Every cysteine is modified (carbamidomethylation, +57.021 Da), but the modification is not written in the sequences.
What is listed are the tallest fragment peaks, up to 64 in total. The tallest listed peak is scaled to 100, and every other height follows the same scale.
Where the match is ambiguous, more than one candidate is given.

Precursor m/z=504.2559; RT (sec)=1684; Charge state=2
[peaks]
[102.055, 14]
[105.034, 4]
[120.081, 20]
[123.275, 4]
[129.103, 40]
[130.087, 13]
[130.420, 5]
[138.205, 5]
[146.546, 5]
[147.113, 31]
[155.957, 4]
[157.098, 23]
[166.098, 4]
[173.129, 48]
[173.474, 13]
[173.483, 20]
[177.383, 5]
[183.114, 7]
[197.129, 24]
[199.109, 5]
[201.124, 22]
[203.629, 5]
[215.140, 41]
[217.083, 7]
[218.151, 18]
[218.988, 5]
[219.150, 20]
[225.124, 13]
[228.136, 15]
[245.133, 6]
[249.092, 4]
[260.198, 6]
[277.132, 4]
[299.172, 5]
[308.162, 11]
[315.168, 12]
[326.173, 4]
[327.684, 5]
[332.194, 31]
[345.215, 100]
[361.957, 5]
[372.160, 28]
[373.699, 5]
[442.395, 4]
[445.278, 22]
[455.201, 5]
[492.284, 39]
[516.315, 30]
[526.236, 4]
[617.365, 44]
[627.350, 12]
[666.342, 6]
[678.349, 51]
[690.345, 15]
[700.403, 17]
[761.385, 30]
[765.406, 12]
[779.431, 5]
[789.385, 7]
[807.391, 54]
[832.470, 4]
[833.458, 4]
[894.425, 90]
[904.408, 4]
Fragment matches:
m/z 102.055: immonium E
m/z 120.081: immonium F
m/z 129.103: y1-H2O
m/z 130.087: y1-NH3
m/z 147.113: y1
m/z 173.129: a2
m/z 183.114: b2-H2O
m/z 199.109: int(PT)
m/z 201.124: b2
m/z 217.083: int(SE)
m/z 345.215: y3
m/z 492.284: y4
m/z 678.349: y6
m/z 789.385: y7-H2O
m/z 807.391: y7
m/z 894.425: y8
Shortlist: {"LSEGEFPTK": 0.99}
PTMs: none | Elemental formula: C45H70N10O16 | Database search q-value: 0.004 | Taxon: Nitratidesulfovibrio vulgaris | Precursor neutral mass: 1006.497 Da | Cleavage: one end was not made by the enzyme | Order taken from the database: G4-E5, P7-T8

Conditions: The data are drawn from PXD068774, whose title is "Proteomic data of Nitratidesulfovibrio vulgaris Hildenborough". Origin (species): Nitratidesulfovibrio vulgaris str. Hildenborough. Sample details: strain: Hildenborough DSM 644; material: whole cell pellet; treatment: no sulfamethoxazole; dose: 0 µM; medium: hydrogen, acetate, sulfate; time: day 31, late stationary phase; extract: tryptic digest of crude extract. Protease used: trypsin. These are HCD spectra acquired on Orbitrap Fusion.